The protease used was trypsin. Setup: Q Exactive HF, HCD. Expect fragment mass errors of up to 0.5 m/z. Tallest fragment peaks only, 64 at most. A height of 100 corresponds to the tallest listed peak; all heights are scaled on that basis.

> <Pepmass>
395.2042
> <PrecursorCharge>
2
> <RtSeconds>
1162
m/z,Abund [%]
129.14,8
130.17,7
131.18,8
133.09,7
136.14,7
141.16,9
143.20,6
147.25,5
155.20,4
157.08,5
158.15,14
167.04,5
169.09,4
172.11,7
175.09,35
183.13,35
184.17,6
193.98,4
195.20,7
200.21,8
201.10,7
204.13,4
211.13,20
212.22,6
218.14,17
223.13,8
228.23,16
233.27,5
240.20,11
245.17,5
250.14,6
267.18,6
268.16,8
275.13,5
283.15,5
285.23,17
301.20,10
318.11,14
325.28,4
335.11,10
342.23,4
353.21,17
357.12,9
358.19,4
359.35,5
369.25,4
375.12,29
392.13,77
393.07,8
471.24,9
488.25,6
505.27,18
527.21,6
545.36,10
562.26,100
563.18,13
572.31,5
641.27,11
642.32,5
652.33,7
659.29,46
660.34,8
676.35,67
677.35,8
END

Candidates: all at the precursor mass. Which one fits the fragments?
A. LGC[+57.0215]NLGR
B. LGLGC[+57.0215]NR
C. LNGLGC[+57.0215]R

Which one? C, LNGLGC[+57.0215]R. b and y ions matched in the spectrum: 2 for A, 2 for B and 8 for C.

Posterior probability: 0.99
Explained peaks: y5+ at 562.26, y3+ at 392.13, y6+ at 676.35, y6-NH3+ at 659.29, y1+ at 175.09, y3-NH3+ at 375.12, b2-NH3+ at 211.13, y4+ at 505.27, b3+ at 285.23, b2+ at 228.23, y1-NH3+ at 158.15, y2-NH3+ at 318.11, y5+ iso1 at 563.18, y2+ at 335.11, y6-NH3+ iso1 at 660.34, y3+ iso1 at 393.07, y6+ iso1 at 677.35, a2+ at 200.21, b3-NH3+ at 268.16, b3-H2O+ at 267.18, y4-NH3+ at 488.25, y1-H2O+ at 157.08